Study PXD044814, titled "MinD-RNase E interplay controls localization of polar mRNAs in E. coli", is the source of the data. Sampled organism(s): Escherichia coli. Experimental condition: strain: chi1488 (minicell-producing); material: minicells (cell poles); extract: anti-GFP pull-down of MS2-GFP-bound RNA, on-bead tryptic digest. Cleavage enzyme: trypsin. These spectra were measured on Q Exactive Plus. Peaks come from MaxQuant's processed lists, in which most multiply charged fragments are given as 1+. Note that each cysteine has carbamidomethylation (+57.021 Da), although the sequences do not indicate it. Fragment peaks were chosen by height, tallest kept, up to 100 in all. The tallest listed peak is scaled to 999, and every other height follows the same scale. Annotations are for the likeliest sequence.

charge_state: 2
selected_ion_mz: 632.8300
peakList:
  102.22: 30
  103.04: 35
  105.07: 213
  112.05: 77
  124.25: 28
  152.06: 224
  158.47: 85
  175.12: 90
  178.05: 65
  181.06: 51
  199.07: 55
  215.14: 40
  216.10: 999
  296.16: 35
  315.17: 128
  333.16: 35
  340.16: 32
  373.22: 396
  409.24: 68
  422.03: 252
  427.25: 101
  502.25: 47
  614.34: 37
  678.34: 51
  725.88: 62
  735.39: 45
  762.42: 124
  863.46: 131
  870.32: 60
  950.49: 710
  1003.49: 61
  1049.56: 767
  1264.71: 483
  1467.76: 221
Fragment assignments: 216.10 [b2+], 1049.56 [y9+], 950.49 [y8+], 373.22 [y3+], 863.46 [y7+], 315.17 [b3+], 762.42 [y6+], 175.12 [y1+], 199.07 [b2-NH3+]
Best candidate: SQVSTEFIPTR, 0.99
Elemental formula: C55H89N15O19; Mass error: -0.4 ppm; Observed mass: 1263.645 Da; Residues whose order the peaks leave open: S1-Q2, E6-I8, P9-T10